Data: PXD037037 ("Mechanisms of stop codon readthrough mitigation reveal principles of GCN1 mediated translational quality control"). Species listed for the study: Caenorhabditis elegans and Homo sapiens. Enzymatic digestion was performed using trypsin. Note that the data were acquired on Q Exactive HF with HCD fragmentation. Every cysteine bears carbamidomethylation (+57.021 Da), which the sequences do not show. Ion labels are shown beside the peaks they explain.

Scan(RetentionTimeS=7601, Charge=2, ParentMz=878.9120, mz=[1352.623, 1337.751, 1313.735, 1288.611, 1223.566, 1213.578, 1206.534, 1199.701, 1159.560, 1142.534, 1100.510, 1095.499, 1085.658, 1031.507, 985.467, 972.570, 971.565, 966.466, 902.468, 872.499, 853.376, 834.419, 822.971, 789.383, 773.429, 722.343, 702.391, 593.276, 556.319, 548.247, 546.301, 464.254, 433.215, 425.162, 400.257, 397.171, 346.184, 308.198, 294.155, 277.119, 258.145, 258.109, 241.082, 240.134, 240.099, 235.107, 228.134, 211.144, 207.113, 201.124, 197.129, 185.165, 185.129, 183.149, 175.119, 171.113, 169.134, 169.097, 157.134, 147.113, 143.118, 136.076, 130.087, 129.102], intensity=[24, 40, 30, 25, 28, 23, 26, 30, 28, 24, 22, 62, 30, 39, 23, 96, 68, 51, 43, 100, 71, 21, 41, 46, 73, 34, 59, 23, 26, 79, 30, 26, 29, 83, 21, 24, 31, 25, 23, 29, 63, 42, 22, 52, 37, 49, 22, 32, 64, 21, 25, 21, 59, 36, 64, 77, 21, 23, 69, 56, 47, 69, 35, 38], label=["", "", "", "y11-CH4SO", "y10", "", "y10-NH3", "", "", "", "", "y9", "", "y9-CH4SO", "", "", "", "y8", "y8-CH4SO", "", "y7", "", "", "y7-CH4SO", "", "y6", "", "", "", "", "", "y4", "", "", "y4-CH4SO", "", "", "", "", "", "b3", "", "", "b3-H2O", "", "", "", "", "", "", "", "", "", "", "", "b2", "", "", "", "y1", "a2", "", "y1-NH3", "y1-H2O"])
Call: VASFEQEIMEEM(ox)GIK - secure, 99%
Modified residues: oxidation on M12
Chemical formula: C75H121N17O27S2
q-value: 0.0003
Measured neutral mass: 1755.809 Da
Probably mixed in: AIEENNLVVAGVLSGNR [z=2] - y1 175.119, b2 185.129, y3 346.184, y4 433.215, y5 546.301, y7 702.391, y8 773.429, y9 872.499, y10 971.565